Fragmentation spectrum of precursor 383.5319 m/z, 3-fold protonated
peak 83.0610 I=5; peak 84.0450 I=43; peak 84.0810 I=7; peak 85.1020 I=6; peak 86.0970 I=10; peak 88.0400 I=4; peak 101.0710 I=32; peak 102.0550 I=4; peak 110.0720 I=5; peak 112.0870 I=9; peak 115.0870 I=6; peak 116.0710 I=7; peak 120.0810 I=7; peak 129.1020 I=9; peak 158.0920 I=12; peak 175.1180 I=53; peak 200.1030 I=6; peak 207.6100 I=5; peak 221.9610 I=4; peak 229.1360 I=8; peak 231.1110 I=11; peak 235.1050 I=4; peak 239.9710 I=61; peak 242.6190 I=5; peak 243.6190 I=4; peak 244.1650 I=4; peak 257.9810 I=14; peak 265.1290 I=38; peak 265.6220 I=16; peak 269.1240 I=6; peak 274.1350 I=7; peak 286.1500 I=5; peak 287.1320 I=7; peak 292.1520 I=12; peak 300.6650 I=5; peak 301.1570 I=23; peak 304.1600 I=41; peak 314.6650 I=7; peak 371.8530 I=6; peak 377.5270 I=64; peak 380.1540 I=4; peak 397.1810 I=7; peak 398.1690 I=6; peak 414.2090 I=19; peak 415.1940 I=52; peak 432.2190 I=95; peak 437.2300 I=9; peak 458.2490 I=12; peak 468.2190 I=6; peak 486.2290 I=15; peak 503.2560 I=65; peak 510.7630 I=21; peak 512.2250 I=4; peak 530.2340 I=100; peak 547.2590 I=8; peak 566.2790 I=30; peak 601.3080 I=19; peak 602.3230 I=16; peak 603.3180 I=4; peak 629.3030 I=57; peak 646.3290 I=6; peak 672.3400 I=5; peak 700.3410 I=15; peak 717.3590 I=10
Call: QFRDVAQER
How sure: very strong
Elemental formula: C48H77N17O16
Share of listed intensity explained: 73%
Order not shown by the fragments: R3-D4
Identified fragments: 84.0450 [imm E-H2O], 88.0400 [imm D], 101.0710 [a1], 102.0550 [imm E], 112.0870 [imm R-NH3], 120.0810 [imm F], 158.0920 [y1-NH3], 175.1180 [y1], 200.1030 [internal AQ], 207.6100 [y3-H2O++], 243.6190 [y4-NH3++], 265.1290 [b4-H2O++], 265.6220 [b4-NH3++], 274.1350 [b4++], 286.1500 [y2-H2O], 287.1320 [y2-NH3], 304.1600 [y2], 314.6650 [b5-H2O++], 377.5270 [p-H2O+++], 414.2090 [y3-H2O], 415.1940 [y3-NH3], 432.2190 [y3], 437.2300 [y7++], 486.2290 [y4-NH3], 503.2560 [y4], 510.7630 [y8++], 530.2340 [b4-NH3], 547.2590 [b4], 602.3230 [y5], 629.3030 [b5-NH3], 646.3290 [b5], 700.3410 [b6-NH3], 717.3590 [b6]

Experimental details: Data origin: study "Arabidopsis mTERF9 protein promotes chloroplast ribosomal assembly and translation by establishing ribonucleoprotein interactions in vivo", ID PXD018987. The sample derives from Arabidopsis thaliana. The sample was digested using trypsin. Which instrument? Q Exactive.